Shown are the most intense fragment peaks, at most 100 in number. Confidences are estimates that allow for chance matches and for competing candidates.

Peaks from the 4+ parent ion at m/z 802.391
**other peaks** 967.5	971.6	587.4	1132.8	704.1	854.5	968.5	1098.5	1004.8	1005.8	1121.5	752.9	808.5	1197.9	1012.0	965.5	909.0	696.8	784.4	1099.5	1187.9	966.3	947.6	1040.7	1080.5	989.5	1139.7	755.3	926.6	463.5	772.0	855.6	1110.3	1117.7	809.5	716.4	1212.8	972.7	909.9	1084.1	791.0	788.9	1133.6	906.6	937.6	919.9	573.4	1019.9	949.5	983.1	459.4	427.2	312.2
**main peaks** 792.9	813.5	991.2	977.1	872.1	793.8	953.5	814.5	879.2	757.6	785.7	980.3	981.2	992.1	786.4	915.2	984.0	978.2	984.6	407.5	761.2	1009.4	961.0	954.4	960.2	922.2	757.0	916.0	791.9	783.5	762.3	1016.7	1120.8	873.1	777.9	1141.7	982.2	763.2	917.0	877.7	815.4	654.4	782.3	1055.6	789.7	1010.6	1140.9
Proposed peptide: no reliable match

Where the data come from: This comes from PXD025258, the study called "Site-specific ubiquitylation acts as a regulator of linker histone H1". Recombinant proteins (Plk-containing H1.2, Aha-ubiquitin or their click conjugates) analysed intact on an Agilent 1200 HPLC coupled to a Bruker micrOTOF II; spectra recalibrated and deconvoluted in Compass DataAnalysis. Conditions of this sample: method: intact protein mass, micrOTOF II ESI-TOF. Peptides were produced with trypsin as the protease. Acquired with CID fragmentation. MS2 resolution: low (0.5 m/z tolerance).